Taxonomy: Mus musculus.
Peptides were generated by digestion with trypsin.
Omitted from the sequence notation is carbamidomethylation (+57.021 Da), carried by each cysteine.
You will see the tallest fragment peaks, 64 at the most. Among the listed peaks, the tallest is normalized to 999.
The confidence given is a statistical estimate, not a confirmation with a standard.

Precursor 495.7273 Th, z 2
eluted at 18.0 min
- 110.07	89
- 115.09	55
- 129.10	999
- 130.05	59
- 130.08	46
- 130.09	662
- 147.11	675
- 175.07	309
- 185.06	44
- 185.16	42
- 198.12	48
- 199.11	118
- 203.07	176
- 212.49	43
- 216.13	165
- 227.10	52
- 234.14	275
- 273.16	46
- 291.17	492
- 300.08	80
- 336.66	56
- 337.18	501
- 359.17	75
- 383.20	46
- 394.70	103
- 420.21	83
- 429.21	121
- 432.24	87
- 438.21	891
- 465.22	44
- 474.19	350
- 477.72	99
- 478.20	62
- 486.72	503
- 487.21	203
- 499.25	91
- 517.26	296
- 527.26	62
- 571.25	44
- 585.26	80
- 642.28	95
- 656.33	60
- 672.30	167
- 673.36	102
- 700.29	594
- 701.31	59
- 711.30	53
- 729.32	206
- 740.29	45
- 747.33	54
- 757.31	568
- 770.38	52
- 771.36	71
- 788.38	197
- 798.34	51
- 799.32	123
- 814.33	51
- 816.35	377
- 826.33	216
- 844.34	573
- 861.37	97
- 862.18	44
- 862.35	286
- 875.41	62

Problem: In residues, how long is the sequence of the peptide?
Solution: 9 residues long.

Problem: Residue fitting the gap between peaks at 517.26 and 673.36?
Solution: Spacing 156.10 -> arginine (R), residue mass 156.10.

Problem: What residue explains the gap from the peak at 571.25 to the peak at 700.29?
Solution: The spacing of 129.04 matches glutamate (E), whose residue mass is 129.04.

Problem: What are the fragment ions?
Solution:
* 129.10 = y1-H2O
* 130.09 = y1-NH3
* 147.11 = y1
* 175.07 = a2
* 185.06 = b2-H2O
* 199.11 = internal-PE-CO
* 203.07 = b2
* 216.13 = y2-H2O
* 227.10 = internal-PE
* 234.14 = y2
* 273.16 = y3-H2O
* 291.17 = y3
* 300.08 = b3-H2O
* 337.18 = y6(2+)
* 359.17 = internal-SDR
* 383.20 = internal-RPE
* 394.70 = y7(2+)
* 420.21 = y4
* 429.21 = y8-H2O(2+)
* 438.21 = y8(2+)
* 474.19 = b4
* 486.72 = prec-H2O(2+)
* 487.21 = prec-NH3(2+)
* 499.25 = y5-H2O
* 517.26 = y5
* 571.25 = b5
* 656.33 = y6-NH3
* 672.30 = a6
* 673.36 = y6
* 700.29 = b6
* 729.32 = a7
* 757.31 = b7
* 770.38 = y7-H2O
* 771.36 = y7-NH3
* 788.38 = y7
* 816.35 = a8
* 826.33 = b8-H2O
* 844.34 = b8

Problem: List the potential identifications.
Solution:
- DSDRPEGSK | 99%

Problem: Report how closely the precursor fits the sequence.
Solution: m/z calculated: 495.7280. Resulting error: -1.4 ppm.

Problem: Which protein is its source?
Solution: Cadherin-13 (Cdh13, Q9WTR5), residues 164 to 172 (shared; other genes: 2).

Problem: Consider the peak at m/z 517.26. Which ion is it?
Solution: The signal at m/z 517.26 corresponds to y5, namely the last 5 residues (PEGSK), charge 1+.

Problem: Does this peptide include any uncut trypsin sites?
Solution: None.